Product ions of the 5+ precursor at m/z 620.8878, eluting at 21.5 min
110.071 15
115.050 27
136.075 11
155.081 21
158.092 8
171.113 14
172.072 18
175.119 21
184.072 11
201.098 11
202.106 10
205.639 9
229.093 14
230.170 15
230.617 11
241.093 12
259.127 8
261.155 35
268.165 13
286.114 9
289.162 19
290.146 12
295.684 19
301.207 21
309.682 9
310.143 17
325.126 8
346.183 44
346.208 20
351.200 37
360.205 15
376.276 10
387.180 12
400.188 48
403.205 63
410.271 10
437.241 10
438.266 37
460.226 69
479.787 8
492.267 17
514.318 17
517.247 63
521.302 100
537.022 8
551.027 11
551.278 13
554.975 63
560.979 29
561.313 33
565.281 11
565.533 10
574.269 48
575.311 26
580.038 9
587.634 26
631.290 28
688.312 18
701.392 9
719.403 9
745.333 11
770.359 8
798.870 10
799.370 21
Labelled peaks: y1 at 175.119 | y3 at 289.162 | y4 at 346.183 | y5 at 403.205 | y5(2+) at 202.106 | y6 at 460.226 | y6(2+) at 230.617 | y7 at 517.247 | y7(2+) at 259.127 | y8 at 574.269 | y9 at 631.290 | y10 at 688.312 | y11 at 745.333 | b1 at 301.207 | b2 at 438.266 | b3(2+) at 310.143 | y1-NH3 at 158.092 | b3-H3PO4 at 521.302 | b3-H3PO4(2+) at 261.155 | b4-H3PO4(2+) at 309.682 | b5-H3PO4 at 719.403 | b5-H2O at 799.370 | b5-H3PO4(2+) at 360.205 | b5-H2O(2+) at 400.188 | b7-H3PO4(2+) at 437.241 | b9-H3PO4(2+) at 575.311 | a2 at 410.271 | internal GG at 115.050 | internal PG at 155.081 | internal GI at 171.113 | internal GGG at 172.072 | internal GGGG at 229.093 | internal PGI at 268.165 | internal RPTH at 492.267 | imm. H at 110.071 | imm. Y at 136.075 | cleaved tag at 230.170
Likeliest peptide: [TMT6plex]-AHT[Phospho]PTPGIYMGRPTHSGGGGGGGGGGGGGGGGR
Probability correct: 99%
PTMs: a TMT 6/10/11-plex tag on the N-terminus and phosphorylation on T3 | Elemental formula: C121[13C]4H196N44[15N]O44PS | Monoisotopic mass: 3099.4046 Da | Matched intensity: 68% | Bond coverage: 13 of 32 | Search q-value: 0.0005 | Taxon: Homo sapiens

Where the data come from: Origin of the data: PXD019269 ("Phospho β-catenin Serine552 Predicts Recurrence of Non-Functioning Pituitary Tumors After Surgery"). The sample analysed here came from Homo sapiens. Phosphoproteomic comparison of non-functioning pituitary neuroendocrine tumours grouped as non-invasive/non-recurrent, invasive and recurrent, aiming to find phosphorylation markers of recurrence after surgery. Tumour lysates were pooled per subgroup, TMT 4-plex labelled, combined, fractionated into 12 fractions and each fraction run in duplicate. For digestion, trypsin was used. Instrument = LTQ Orbitrap; fragmentation = HCD.